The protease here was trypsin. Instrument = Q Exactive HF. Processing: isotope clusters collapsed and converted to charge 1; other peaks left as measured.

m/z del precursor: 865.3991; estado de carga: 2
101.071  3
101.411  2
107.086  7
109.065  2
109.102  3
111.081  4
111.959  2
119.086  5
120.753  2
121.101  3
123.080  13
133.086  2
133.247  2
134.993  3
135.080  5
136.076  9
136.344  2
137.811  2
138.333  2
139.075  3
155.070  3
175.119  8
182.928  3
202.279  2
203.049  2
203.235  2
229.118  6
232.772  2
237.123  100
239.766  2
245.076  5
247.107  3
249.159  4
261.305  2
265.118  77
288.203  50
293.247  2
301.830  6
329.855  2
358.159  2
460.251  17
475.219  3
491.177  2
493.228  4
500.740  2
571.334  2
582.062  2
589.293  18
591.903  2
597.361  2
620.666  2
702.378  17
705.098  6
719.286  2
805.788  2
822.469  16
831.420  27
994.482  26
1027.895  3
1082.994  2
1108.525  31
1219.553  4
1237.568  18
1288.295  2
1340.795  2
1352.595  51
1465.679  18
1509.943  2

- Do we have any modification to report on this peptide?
  No modifications to list.

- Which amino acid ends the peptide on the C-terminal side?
  It is arginine (R).

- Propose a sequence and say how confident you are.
  TYIDENYEIEGDLR
Assignment confidence: 0.99

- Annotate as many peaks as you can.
  y1+ 175.119; y2+ 288.203; y4+ 460.251; y5+ 589.293; y6+ 702.378; y7+ 831.420; y8+ 994.482; y9+ 1108.525; y10+ 1237.568; y11+ 1352.595; y12+ 1465.679; b2+ 265.118; b4+ 493.228; y10-H2O+ 1219.553; b2-H2O+ 247.107; b4-H2O+ 475.219; b6-NH3+ 719.286; a2+ 237.123; int. ID 229.118; int. DE 245.076; int. IDE 358.159; immonium Y 136.076

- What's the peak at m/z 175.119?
  m/z 175.119 is labelled y1+, which refers to the last residue (R), charge 1+.

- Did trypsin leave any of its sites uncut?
  None were missed.

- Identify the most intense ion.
  At m/z 237.123 the ion is a2+, which denotes the first 2 residues (TY), charge 1+, minus CO.